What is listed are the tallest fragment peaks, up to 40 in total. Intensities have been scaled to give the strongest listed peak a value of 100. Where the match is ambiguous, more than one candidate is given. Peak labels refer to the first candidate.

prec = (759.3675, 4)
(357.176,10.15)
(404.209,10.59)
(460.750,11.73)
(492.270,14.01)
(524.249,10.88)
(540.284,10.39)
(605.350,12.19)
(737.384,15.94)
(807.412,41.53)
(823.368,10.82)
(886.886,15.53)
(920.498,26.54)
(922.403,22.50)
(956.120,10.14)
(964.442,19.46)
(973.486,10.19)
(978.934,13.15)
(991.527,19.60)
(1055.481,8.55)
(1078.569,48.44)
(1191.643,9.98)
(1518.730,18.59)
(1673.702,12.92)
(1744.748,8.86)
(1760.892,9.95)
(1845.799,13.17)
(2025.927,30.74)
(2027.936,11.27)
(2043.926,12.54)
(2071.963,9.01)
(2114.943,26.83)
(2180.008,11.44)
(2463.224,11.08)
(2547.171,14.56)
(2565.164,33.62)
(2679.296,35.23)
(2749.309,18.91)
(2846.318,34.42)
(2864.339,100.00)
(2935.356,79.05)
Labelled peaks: b4 at 357.176, y7++ at 404.209, y8++ at 460.750, y4 at 492.270, y5 at 605.350, y14++ at 737.384, y7 at 807.412, b17++ at 886.886, y8 at 920.498, b18++ at 922.403, b19++ at 978.934, y9 at 991.527, y10 at 1078.569, y11 at 1191.643, b20-H2O at 2025.927, b20 at 2043.926, b21 at 2114.943, y20 at 2180.008, y24-H2O at 2547.171, y24 at 2565.164, y26 at 2749.309, y27-H2O at 2846.318, y27 at 2864.339, y28 at 2935.356
Peptide call: VADALTNAVAHVDDMPNALSALSDLHAHK and a potassium ion in place of a proton (+37.956 Da), position not fixed by the fragments
Match confidence: high
From protein: Hemoglobin subunit alpha (HBA1, P69905)
Position in protein: 63-91
Taxon: Homo sapiens
Neutral mass: 3033.441 Da

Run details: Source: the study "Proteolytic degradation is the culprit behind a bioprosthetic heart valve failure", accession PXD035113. Derived from Homo sapiens. Proteins were cut into peptides with trypsin. Spectrometer: maXis.